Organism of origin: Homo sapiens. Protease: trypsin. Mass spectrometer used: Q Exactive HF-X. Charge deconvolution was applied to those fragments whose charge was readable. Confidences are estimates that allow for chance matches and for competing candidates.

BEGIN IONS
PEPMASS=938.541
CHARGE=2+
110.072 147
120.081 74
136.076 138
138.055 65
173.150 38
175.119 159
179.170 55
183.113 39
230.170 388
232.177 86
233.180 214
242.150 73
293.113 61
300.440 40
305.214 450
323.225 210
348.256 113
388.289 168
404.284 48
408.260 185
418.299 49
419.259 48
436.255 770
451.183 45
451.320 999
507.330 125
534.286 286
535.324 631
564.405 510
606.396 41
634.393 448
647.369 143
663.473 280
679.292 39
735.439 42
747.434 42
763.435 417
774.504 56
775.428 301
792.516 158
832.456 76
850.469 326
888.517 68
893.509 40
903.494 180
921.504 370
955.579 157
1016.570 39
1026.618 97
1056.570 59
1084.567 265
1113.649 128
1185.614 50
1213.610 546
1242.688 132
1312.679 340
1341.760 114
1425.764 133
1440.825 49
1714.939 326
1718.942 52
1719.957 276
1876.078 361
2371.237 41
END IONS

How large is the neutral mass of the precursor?
The neutral mass is 1875.067 Da, from (m/z − 1.00728) × 2.

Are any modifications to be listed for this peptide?
Yes. Modification entry: a TMTpro tag on the N-terminus and a TMTpro tag on K11.

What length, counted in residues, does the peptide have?
It contains 11 residues.

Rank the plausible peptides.
[TMTpro]-MVVESAYEVIK[TMTpro]
Estimated confidence: 99%

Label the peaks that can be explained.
{"451.320": "y1", "436.255": "b1", "535.324": "b2", "1213.610": "b8", "564.405": "y2", "305.214": "tag ion", "634.393": "b3", "763.435": "b4", "921.504": "b6", "1876.078": "prec", "1312.679": "b9", "850.469": "b5", "663.473": "y3", "1084.567": "b7", "408.260": "a1", "903.494": "b6-H2O", "792.516": "y4", "955.579": "y5", "136.076": "immonium Y", "1425.764": "b10", "1242.688": "y8", "1113.649": "y7", "507.330": "a2", "1341.760": "y9", "1026.618": "y6", "832.456": "b5-H2O", "293.113": "int YE", "1056.570": "a7", "774.504": "y4-H2O", "1185.614": "a8", "1440.825": "y10", "451.183": "int ESAY", "735.439": "a4", "606.396": "a3", "893.509": "a6"}